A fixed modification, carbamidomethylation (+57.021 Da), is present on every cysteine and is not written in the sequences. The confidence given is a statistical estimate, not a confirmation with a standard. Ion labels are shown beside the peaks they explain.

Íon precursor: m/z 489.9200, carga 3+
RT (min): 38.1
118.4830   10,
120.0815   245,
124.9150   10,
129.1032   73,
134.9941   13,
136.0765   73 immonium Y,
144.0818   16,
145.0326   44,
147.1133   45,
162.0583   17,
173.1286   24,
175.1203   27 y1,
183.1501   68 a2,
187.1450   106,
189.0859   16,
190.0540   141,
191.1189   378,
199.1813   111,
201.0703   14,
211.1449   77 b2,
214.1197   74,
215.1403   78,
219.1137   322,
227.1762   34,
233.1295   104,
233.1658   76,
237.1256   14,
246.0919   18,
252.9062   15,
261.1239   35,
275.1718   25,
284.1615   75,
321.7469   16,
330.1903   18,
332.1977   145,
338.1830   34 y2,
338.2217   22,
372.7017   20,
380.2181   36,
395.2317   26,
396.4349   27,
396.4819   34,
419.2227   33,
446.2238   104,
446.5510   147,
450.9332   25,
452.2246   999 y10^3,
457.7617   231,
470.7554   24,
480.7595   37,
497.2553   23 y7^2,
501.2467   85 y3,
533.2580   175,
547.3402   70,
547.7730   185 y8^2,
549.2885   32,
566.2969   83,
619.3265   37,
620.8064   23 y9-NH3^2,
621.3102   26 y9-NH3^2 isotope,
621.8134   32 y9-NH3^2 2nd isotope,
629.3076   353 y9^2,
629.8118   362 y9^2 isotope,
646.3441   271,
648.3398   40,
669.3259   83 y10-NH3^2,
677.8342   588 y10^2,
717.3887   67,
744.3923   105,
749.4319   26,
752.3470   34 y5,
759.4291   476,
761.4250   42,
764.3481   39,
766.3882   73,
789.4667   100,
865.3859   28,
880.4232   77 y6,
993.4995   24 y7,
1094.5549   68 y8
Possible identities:
- IPYTLQNHYYR (99%)
Modified residues: none; Monoisotopic mass: 1466.7306 Da; Species: Homo sapiens; Measured neutral mass: 1466.738 Da

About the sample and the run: The origin of the sample is Homo sapiens. Fragmentation was done with HCD.